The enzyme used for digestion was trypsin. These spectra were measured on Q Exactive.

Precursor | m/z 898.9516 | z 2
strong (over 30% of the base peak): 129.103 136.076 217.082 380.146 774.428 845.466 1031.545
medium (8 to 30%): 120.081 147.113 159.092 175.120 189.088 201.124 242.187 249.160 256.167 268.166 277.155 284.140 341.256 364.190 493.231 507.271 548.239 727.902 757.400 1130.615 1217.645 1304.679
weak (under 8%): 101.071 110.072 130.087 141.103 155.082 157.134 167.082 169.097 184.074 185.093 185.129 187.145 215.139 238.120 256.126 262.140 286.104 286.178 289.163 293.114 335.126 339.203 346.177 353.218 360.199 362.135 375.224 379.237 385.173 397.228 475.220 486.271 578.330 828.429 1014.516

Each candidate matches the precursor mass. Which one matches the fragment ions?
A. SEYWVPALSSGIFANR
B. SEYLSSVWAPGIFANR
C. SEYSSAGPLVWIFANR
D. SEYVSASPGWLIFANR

(B)
Matching b and y ions: 6 for A, 13 for B, 6 for C and 6 for D.

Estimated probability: 0.99
Annotated peaks: y1 (175.120) | y2 (289.163) | y3 (360.199) | y4 (507.271) | y7 (774.428) | y8 (845.466) | y9 (1031.545) | y10 (1130.615) | y11 (1217.645) | y12 (1304.679) | b2 (217.082) | b3 (380.146) | b4 (493.231) | y7-NH3 (757.400) | y9-NH3 (1014.516) | b3-H2O (362.135) | b4-H2O (475.220) | a2 (189.088) | internal AP-CO (141.103) | internal PG (155.082) | internal AP (169.097) | internal LS (201.124) | internal YL-CO (249.160) | internal PGI (268.166) | internal YL (277.155) | internal EY (293.114) | internal APGI (339.203) | internal YLS-H2O (346.177) | internal YLS (364.190) | internal PGIFA (486.271) | imm F (120.081) | imm Y (136.076) | imm W (159.092)